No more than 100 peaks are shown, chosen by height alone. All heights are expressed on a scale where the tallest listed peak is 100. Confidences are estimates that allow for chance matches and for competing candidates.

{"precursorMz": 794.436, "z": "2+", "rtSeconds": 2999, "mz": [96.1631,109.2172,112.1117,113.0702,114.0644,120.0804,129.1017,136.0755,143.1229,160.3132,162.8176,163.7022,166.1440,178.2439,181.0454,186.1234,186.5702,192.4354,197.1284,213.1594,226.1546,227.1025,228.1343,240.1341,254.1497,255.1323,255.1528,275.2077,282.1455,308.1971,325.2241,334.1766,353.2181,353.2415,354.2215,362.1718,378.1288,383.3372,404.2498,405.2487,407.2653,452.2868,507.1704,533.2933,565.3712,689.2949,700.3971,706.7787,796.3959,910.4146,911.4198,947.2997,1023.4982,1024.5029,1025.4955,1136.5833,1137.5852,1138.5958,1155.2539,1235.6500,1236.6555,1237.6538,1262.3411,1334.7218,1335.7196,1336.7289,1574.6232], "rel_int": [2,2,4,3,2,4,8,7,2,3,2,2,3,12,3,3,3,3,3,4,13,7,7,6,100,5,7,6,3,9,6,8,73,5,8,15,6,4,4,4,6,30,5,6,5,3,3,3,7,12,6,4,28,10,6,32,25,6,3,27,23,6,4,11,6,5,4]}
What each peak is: 275.2077 = y2 +KK, 404.2498 = y3 +E, 533.2933 = y4 +E, 910.4146 = y7 +DFD, 1023.4982 = y8 +L, 1136.5833 = y9 +I, 1235.6500 = y10 +V, 1334.7218 = y11 +V, 254.1497 = b2 +[Delta:H(2)C(2)]-IN, 353.2181 = b3 +V, 452.2868 = b4 +V, 565.3712 = b5 +I, 129.1017 = y1-18, 112.1117 = a1, 226.1546 = a2, 325.2241 = a3, 213.1594 = internal VI, 378.1288 = internal DFD, 507.1704 = internal DFDE, 120.0804 = Imm-F, 255.1528 = b2 iso1, 354.2215 = b3 iso1, 911.4198 = y7 iso1, 1024.5029 = y8 iso1, 1137.5852 = y9 iso1, 1138.5958 = y9 iso2, 1236.6555 = y10 iso1, 1237.6538 = y10 iso2, 1335.7196 = y11 iso1, 1336.7289 = y11 iso2
Possible identities:
#1 [Delta:H(2)C(2)]-INVVILDFDEEKK (probable, 90%)
Mods: an acetaldehyde adduct on the N-terminus; Matched intensity: 74%; Bonds covered: 8 of 12; Residues the ladder does not order: I1-N2, D7-D9

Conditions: Sample origin: Prevotella intermedia ATCC 25611 = DSM 20706. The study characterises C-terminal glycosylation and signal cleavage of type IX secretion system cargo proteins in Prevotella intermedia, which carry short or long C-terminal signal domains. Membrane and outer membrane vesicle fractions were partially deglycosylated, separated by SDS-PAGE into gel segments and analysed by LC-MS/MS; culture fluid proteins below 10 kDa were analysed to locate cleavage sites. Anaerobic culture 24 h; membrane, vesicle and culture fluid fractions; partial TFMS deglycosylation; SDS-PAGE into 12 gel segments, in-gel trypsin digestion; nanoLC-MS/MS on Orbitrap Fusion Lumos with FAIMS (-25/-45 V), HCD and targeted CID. Conditions of this sample: strain: ATCC 25611; medium: brain-heart infusion and tryptic soy broth with hemin, vitamin K and cysteine; time: 24 h growth. Protein cleavage by trypsin. These spectra were measured on Orbitrap Fusion Lumos.